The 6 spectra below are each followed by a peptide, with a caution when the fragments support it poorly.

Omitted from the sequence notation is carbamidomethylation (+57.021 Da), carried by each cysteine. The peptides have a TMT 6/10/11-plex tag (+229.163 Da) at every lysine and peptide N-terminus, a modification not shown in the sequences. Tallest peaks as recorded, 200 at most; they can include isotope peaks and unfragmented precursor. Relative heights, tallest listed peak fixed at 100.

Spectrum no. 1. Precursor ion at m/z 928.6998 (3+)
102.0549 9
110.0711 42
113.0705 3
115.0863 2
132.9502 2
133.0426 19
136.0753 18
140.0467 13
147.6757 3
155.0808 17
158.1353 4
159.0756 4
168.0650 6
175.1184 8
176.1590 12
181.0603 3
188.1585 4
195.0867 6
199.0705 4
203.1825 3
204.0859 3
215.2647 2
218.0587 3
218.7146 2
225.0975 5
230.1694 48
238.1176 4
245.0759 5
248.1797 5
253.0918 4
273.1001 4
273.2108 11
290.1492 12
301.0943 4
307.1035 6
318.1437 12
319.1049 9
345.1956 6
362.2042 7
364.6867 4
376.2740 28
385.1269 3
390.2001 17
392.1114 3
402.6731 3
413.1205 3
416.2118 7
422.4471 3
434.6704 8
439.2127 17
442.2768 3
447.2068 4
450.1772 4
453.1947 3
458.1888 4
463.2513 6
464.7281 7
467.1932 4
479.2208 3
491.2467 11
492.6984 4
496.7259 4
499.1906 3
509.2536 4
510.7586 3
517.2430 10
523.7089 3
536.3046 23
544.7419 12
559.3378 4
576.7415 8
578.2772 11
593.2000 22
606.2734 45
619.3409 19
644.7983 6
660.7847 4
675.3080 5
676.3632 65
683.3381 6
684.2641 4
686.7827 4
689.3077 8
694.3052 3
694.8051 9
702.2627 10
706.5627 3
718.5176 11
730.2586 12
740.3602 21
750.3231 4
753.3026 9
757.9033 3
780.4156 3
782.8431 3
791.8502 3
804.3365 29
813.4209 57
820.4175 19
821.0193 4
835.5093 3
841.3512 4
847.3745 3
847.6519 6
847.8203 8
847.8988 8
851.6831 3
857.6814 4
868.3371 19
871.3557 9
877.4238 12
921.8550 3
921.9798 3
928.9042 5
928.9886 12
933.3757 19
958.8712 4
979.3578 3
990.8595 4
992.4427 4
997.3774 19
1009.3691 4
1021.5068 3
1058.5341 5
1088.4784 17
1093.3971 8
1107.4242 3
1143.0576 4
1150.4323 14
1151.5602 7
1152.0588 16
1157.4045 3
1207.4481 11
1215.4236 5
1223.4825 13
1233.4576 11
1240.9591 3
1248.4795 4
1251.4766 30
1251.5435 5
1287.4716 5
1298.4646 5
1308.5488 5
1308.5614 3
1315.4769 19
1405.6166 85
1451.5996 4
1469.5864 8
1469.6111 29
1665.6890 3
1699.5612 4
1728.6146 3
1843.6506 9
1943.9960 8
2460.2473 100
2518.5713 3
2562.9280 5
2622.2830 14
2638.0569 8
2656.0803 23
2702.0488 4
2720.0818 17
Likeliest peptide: CTDM(ox)DECGTPGYCDHGM(ox)CK (99%)
Elemental formula: C103[13C]8H172N28[15N]2O41S6 | Calculated mass: 2783.0830 Da | Share of listed intensity explained: 55% | Protein's organism: Nematostella vectensis | Precursor neutral mass: 2783.078 Da
Fragment assignments: 102.0549: imm(E), 110.0711: imm(H), 133.0426: imm(C(cam)), 136.0753: imm(Y), 230.1694: tag ion, 301.0943: internal CGT-H2O, 318.1437: internal PGY, 319.1049: internal CGT, 362.2042: a_1, 376.2740: y_1, 390.2001: b_1, 392.1114: internal M(ox)DE, 413.1205: internal CDH, 439.2127: y_5++, 463.2513: a_2, 464.7281: y_6-CH4SO++, 491.2467: b_2, 496.7259: y_6++, 536.3046: y_2, 544.7419: y_7-CH4SO++, 576.7415: y_7++, 578.2772: a_3, 593.2000: internal PGYCD, 606.2734: b_3, 619.3409: y_3-CH4SO, 676.3632: y_4-CH4SO, 683.3381: y_3, 686.7827: y_9++, 689.3077: b_4-CH4SO, 730.2586: internal PGYCDH, 740.3602: y_4, 753.3026: b_4, 804.3365: b_5-CH4SO, 813.4209: y_5-CH4SO, 868.3371: b_5, 877.4238: y_5, 933.3757: b_6-CH4SO, 958.8712: y_14++, 979.3578: b_6-H2O, 992.4427: y_6, 997.3774: b_6, 1088.4784: y_7-CH4SO, 1150.4323: b_8-CH4SO, 1157.4045: b_7, 1251.4766: b_9-CH4SO, 1251.5435: y_8-CH4SO, 1308.5614: y_9-CH4SO, 1315.4769: b_9, 1405.6166: y_10-CH4SO, 1451.5996: y_10-H2O, 1469.6111: y_10

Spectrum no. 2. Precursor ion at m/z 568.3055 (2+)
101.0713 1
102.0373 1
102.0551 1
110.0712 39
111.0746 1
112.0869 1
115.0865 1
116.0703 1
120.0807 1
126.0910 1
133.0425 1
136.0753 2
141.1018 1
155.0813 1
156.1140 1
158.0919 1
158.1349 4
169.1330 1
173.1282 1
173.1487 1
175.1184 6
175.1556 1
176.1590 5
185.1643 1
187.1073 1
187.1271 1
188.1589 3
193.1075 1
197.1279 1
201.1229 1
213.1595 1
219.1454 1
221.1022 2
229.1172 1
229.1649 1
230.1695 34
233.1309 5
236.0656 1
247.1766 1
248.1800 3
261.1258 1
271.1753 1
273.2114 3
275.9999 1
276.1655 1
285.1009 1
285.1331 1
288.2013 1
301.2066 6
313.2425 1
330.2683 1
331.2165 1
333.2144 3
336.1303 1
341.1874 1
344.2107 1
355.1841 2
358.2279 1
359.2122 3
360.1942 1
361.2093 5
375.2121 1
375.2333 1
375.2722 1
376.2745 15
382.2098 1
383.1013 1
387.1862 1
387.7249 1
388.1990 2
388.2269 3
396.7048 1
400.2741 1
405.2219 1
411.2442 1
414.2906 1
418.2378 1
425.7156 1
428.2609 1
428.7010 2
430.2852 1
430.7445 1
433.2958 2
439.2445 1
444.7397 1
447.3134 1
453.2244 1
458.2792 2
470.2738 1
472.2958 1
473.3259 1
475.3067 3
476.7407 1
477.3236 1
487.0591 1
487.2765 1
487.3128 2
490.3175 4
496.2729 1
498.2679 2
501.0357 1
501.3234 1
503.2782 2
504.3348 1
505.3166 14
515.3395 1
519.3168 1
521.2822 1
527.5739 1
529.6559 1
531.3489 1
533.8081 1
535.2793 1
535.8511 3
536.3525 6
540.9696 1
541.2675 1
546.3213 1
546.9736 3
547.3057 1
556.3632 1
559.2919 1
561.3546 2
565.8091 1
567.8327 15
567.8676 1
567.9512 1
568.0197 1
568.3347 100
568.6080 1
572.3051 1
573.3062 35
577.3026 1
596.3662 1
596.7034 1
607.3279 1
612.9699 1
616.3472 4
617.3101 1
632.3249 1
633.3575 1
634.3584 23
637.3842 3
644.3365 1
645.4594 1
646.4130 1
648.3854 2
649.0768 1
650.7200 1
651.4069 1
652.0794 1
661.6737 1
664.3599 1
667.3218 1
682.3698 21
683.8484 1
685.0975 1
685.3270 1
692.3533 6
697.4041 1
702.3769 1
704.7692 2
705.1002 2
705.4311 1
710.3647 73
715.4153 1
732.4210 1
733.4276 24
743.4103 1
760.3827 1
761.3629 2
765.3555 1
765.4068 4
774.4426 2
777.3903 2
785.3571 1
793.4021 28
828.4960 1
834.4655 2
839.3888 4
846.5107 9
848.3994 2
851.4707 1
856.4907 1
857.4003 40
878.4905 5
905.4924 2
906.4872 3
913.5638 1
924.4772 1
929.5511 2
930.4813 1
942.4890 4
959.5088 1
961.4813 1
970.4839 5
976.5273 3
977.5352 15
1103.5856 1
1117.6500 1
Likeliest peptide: ELCESIR (40%); else other (60%)
Precursor neutral mass: 1134.596 Da
Fragment assignments: 102.0551: imm(E), 112.0869: imm(R-NH3), 133.0425: imm(C(cam)), 158.0919: y_1-NH3, 175.1184: y_1, 230.1695: tag ion, 271.1753: y_2-NH3, 288.2013: y_2, 331.2165: a_1, 359.2122: b_1, 375.2333: y_3, 472.2958: b_2, 559.2919: precursor-H2O++, 632.3249: b_3, 761.3629: b_4, 777.3903: y_6, 848.3994: b_5, 961.4813: b_6

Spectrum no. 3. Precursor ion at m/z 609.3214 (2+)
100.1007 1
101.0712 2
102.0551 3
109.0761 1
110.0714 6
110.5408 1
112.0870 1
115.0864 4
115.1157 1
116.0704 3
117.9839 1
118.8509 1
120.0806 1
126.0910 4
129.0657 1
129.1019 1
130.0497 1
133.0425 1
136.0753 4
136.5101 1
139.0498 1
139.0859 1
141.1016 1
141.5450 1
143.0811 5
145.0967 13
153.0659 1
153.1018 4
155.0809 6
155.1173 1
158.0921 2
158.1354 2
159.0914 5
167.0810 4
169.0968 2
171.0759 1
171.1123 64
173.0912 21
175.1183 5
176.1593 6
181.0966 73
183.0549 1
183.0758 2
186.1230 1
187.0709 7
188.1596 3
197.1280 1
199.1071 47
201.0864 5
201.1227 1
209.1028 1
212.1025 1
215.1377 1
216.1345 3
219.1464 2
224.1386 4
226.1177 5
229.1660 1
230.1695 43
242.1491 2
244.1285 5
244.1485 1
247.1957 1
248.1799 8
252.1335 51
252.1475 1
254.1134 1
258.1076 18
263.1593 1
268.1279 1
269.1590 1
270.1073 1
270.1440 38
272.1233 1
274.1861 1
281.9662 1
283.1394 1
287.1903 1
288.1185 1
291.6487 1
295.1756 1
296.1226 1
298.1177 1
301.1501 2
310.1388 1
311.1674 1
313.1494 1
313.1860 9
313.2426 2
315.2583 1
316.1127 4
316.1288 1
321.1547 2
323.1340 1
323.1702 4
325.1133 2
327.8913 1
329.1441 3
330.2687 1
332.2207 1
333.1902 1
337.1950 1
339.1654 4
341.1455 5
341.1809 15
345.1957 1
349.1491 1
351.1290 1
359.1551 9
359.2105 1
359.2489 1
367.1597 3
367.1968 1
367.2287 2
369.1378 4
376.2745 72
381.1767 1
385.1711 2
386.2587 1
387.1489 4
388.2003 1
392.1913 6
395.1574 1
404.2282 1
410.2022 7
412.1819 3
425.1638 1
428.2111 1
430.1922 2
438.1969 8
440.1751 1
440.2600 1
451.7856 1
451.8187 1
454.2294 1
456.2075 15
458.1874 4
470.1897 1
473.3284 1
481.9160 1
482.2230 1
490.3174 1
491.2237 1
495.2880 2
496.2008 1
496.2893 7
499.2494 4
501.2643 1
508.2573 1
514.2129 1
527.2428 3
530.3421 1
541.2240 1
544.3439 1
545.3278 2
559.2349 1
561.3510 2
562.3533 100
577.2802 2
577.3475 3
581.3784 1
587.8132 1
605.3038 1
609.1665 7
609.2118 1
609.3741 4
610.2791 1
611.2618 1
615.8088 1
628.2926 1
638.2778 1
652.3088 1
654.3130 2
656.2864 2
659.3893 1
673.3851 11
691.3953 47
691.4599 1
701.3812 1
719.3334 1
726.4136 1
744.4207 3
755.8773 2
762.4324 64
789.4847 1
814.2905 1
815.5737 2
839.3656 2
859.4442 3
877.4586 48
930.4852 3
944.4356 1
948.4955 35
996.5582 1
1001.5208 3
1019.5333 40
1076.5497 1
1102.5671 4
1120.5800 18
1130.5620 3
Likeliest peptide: not identified
Precursor neutral mass: 1216.628 Da

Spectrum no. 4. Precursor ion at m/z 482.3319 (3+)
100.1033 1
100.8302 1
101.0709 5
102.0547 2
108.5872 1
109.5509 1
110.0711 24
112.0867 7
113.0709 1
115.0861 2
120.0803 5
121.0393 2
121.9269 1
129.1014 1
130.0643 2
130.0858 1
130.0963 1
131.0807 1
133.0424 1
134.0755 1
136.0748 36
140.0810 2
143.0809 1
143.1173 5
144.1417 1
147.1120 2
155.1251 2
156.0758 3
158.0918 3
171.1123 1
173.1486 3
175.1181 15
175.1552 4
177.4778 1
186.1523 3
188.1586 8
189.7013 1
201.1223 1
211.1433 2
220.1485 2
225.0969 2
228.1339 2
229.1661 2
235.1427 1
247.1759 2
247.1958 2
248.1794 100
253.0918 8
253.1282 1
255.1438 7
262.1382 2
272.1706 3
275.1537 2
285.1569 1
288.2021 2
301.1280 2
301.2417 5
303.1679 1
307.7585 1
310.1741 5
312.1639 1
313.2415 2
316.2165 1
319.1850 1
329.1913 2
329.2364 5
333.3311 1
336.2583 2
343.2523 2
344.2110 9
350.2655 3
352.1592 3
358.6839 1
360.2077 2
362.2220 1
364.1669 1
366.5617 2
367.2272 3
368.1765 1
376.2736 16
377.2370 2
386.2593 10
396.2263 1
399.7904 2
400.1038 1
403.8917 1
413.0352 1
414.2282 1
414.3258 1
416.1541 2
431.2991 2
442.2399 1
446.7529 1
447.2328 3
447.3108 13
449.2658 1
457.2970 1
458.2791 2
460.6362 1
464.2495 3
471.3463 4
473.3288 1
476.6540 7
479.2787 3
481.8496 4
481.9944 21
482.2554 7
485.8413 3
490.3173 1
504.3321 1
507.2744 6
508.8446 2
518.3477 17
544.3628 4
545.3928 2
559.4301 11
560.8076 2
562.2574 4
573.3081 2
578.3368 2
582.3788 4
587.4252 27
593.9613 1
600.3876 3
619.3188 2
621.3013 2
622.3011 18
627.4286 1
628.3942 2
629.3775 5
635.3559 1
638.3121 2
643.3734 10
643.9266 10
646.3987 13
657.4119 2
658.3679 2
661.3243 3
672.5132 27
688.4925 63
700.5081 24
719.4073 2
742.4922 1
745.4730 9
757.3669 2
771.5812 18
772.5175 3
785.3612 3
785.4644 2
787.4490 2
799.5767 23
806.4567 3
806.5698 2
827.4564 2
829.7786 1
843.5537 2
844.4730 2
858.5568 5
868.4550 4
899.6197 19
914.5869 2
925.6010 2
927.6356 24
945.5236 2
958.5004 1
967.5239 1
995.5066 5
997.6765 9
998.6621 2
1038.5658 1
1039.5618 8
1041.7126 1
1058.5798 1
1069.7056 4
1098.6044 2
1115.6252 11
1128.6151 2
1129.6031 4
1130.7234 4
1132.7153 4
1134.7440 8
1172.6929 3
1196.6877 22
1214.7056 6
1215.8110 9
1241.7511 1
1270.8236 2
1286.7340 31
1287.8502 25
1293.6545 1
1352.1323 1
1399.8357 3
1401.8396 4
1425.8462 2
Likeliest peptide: KIVQAAK (90%)
Elemental formula: C58[13C]12H124N13[15N]3O15 | Calculated mass: 1443.9746 Da | Share of listed intensity explained: 23% | Protein's organism: Nematostella vectensis | Precursor neutral mass: 1443.974 Da
Fragment assignments: 101.0709: imm(Q), 376.2736: y_1, 447.3108: y_2, 476.6540: precursor-NH3+++, 518.3477: y_3, 559.4301: a_1, 587.4252: b_1, 628.3942: y_4-H2O, 629.3775: y_4-NH3, 672.5132: a_2, 700.5081: b_2, 745.4730: y_5, 771.5812: a_3, 799.5767: b_3, 858.5568: y_6, 927.6356: b_4, 998.6621: b_5, 1041.7126: a_6, 1069.7056: b_6

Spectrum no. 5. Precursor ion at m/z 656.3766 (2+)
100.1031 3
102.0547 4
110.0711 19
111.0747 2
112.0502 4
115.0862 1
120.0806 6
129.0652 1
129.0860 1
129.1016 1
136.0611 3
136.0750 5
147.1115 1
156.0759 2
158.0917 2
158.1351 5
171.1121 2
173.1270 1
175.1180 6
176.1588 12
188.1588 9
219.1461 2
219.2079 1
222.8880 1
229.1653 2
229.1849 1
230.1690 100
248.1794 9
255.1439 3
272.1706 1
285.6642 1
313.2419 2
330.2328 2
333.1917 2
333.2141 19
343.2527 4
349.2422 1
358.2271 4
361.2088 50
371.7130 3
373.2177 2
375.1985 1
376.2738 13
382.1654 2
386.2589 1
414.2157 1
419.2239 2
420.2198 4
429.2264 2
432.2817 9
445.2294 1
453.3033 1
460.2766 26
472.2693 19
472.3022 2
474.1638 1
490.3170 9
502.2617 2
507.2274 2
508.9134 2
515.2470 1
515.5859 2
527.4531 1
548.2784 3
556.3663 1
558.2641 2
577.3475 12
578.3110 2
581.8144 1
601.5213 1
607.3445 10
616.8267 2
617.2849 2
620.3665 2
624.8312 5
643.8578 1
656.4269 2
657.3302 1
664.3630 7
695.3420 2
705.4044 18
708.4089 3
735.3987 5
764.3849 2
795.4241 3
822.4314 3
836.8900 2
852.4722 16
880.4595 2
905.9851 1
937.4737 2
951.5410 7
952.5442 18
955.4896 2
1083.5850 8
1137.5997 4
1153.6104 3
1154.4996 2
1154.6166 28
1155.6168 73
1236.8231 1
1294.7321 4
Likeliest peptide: MVFGASGGK (95%)
Elemental formula: C53[13C]8H100N12[15N]2O15S | Calculated mass: 1310.7422 Da | Share of listed intensity explained: 47% | Protein's organism: Nematostella vectensis | Precursor neutral mass: 1310.739 Da
Fragment assignments: 120.0806: imm(F), 230.1690: tag ion, 333.2141: a_1, 361.2088: b_1, 375.1985: internal VFGA, 376.2738: y_1, 432.2817: a_2, 460.2766: b_2, 472.3022: y_3-H2O, 490.3170: y_3, 577.3475: y_4, 607.3445: b_3, 664.3630: b_4, 705.4044: y_6, 735.3987: b_5, 822.4314: b_6, 852.4722: y_7, 951.5410: y_8

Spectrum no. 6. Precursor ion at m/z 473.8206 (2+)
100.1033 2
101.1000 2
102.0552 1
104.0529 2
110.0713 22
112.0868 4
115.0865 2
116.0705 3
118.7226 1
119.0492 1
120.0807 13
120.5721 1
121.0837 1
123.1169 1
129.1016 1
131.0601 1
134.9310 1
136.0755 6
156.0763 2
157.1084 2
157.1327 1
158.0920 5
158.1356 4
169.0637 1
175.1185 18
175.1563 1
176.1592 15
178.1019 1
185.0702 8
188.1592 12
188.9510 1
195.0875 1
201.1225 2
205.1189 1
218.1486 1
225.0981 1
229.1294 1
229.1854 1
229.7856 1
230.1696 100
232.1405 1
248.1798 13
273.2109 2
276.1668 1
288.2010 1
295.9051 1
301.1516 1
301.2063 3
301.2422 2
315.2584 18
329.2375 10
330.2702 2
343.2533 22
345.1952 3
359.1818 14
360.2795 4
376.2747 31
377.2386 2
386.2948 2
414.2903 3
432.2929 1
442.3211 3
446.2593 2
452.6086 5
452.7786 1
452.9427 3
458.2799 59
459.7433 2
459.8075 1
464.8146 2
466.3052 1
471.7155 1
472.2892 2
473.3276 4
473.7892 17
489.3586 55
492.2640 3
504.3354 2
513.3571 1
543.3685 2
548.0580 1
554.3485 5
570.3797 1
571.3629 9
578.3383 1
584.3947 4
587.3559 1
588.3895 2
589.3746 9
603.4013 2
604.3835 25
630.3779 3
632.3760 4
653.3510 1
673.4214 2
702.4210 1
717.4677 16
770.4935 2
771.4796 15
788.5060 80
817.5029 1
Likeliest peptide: unknown
Precursor neutral mass: 945.627 Da

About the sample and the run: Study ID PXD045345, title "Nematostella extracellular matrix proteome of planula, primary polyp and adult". The sample was sourced from Nematostella vectensis. The digesting enzyme was trypsin. Run on Q Exactive.